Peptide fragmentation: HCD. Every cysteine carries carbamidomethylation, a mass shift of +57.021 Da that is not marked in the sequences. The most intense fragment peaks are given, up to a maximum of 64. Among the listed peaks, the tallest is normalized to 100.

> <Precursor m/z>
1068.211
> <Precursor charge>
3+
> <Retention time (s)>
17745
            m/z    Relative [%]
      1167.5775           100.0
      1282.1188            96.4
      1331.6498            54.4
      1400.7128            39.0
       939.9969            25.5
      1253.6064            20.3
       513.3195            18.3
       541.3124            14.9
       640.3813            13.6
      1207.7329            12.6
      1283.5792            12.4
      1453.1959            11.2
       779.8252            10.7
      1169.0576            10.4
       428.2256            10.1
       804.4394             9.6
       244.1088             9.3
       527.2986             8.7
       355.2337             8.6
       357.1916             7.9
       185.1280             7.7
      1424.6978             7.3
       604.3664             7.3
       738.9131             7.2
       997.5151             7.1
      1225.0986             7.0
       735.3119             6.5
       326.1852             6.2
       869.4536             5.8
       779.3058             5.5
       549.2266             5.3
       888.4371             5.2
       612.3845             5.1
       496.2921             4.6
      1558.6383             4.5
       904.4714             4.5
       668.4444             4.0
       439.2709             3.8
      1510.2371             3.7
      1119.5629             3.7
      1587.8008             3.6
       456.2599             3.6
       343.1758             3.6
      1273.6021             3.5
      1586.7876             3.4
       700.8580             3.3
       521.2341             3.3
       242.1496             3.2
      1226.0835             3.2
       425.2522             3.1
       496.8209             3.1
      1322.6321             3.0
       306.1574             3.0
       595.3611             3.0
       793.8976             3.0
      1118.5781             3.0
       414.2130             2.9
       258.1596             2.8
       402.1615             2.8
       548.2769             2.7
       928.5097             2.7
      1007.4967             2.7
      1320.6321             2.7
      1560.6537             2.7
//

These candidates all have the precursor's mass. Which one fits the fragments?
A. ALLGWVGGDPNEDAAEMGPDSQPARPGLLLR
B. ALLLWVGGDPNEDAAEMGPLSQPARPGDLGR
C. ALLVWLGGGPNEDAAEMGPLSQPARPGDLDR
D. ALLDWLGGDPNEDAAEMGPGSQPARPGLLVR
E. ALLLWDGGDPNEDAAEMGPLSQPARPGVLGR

Final answer: A, ALLGWVGGDPNEDAAEMGPDSQPARPGLLLR. Count of matched b and y ions: 21 for A, 2 for B, 3 for C, 2 for D and 2 for E.

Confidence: 0.99
Fragment ions: 668.4444 -> y6+; 496.8209 -> y9++; 1207.7329 -> y11+; 604.3664 -> y11++; 738.9131 -> y14++; 804.4394 -> y15++; 904.4714 -> y17++; 939.9969 -> y18++; 997.5151 -> y19++; 1167.5775 -> y22++; 1225.0986 -> y23++; 1253.6064 -> y24++; 1282.1188 -> y25++; 1331.6498 -> y26++; 1424.6978 -> y27++; 1453.1959 -> y28++; 185.1280 -> b2+; 355.2337 -> b4+; 541.3124 -> b5+; 640.3813 -> b6+; 869.4536 -> b9+; 595.3611 -> y11-H2O++; 1273.6021 -> y25-NH3++; 1322.6321 -> y26-H2O++; 513.3195 -> a5+; 612.3845 -> a6+; 244.1088 -> internal GW; 343.1758 -> internal GWV; 357.1916 -> internal LGW; 456.2599 -> internal LGWV